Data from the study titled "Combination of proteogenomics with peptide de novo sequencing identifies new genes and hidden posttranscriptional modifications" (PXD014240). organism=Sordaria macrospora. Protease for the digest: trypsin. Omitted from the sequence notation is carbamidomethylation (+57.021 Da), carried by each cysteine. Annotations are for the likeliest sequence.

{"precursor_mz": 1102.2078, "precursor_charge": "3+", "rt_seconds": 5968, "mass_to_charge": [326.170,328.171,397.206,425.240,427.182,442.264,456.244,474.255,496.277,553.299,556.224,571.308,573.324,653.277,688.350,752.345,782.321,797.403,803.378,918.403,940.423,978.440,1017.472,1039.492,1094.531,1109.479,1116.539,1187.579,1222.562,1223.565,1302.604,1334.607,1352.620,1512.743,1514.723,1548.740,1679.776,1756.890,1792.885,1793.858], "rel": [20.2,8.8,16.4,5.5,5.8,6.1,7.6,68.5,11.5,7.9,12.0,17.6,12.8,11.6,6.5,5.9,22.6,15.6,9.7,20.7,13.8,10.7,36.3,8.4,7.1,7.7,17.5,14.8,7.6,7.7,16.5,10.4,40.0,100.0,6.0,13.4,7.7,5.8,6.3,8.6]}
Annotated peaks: 474.255 = y4, 573.324 = y5 +V, 688.350 = y6 +D, 803.378 = y7 +D, 918.403 = y8 +D, 1017.472 = y9 +V, 1116.539 = y10 +V, 1187.579 = y11 +A, 1302.604 = y12 +D, 1512.743 = y14 +PL, 442.264 = b4, 571.308 = b5 +E, 797.403 = b7 +PE, 1094.531 = b10 +PEA, 1352.620 = b12 +EE, 1548.740 = b14 +PV, 1679.776 = b15 +M, 456.244 = y4-H2O, 425.240 = b4-NH3, 553.299 = b5-H2O, 1334.607 = b12-H2O, 326.170 = int. EPV, 328.171 = int. PVM, 397.206 = int. PLDA, 427.182 = int. EPEA, 496.277 = int. PLDAV, 556.224 = int. PEAEE, 653.277 = int. PEPEAE
Shortlist: {"QSILEPEPEAEEPVMLPLDAVVDDDVPTEK": "high"}
Modifications: none
Error: +1.8 ppm
Intensity explained: 83%
Protein: BTB domain-containing protein (SMACR_07310, A0A8S8ZHR1)
Position in protein: 431-460
Precursor neutral mass: 3303.602 Da